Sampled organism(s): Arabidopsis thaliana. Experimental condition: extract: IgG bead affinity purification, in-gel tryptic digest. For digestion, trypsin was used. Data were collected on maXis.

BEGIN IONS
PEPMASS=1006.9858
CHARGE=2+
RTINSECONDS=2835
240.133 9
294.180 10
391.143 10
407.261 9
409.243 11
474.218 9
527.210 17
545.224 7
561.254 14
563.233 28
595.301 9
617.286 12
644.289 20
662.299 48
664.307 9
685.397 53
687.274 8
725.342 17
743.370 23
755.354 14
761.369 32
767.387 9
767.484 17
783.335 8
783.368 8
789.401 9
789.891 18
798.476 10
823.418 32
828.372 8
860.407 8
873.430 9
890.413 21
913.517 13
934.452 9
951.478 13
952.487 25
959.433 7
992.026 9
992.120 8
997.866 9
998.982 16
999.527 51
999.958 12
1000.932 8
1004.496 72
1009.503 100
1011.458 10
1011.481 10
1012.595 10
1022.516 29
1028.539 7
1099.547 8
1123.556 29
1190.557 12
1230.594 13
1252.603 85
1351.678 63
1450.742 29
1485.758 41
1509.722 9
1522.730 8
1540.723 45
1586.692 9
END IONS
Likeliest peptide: TSSDTAVVETAQSDDVIFK
Reliability: firm, 99%
Alternative assignments: nothing close
Elemental formula: C85H137N21O35
Calculated mass: 2011.9586 Da
Explained intensity: 43%
Bonds covered: 10 of 18
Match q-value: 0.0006
Neutral mass: 2011.957 Da
Specificity: one end was not made by the enzyme
Marked peaks:
294.18 → y2 +FK
407.26 → y3 +I
823.42 → y7
951.48 → y8 +Q
1022.52 → y9 +A
1123.56 → y10 +T
1252.60 → y11 +E
1351.68 → y12 +V
1450.74 → y13 +V
391.14 → b4
563.23 → b6 +TA
662.30 → b7 +V
761.37 → b8 +V
890.41 → b9 +E
1190.56 → b12 +TAQ
934.45 → y8-NH3
1004.50 → y9-H2O
545.22 → b6-H2O
644.29 → b7-H2O